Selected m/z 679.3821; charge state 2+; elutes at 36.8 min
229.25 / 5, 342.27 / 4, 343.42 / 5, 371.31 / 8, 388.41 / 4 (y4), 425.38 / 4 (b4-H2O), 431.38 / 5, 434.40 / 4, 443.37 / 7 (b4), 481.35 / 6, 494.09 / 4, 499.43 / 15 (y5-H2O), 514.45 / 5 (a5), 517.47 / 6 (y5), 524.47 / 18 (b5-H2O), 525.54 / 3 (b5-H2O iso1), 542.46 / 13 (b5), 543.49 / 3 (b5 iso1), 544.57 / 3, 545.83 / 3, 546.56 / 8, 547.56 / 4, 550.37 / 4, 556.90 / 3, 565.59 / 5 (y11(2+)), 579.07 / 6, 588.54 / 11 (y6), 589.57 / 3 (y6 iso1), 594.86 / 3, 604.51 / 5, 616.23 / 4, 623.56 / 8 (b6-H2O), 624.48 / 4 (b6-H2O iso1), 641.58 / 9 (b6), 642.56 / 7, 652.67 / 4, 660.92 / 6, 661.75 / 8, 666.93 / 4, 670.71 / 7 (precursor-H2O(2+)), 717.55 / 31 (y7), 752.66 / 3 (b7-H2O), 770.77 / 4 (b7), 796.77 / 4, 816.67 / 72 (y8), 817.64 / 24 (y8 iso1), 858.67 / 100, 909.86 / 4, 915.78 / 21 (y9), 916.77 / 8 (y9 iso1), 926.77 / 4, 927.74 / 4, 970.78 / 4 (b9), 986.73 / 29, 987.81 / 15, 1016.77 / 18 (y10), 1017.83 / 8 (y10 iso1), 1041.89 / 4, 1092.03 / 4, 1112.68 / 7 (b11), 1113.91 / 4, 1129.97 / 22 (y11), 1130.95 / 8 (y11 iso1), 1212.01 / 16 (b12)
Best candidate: VELTVVEAEAAVK (confidence 99%)
PTMs: none
Monoisotopic mass: 1356.7500 Da
Precursor error: -0.3 ppm
Matched intensity: 57%
Cleavages seen: 10 of 12
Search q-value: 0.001
Source protein: Elongation factor P (efp, Q6MTF7)
Location: 128-140
Neutral mass: 1356.750 Da
Order not shown by the fragments: V1-E2

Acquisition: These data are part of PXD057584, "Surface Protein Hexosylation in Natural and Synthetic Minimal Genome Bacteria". The study covers Mycoplasmoides genitalium G37 and Mycoplasma mycoides subsp. capri str. GM12. The study tests whether the surface protein hexosylation system, which uses hexoses cleaved from exogenous oligosaccharides, is conserved in minimal-genome mycoplasmas, including the synthetic minimal bacterium JCVI-Syn3A. Membrane-enriched proteins were digested and analysed by LC-MS/MS to find hexosylated peptides and sites. Sample details: strain: JCVI-Syn3A; material: membrane-enriched cell fraction; genotype: synthetic minimal genome; medium: SP4 medium with 3 mg/mL maltose; time: stationary phase; extract: trypsin/Lys-C digest, C18 cleanup. Digested with trypsin. Note that the instrument was LTQ Orbitrap Velos Pro. Fragment m/z values are accurate only to about 0.5.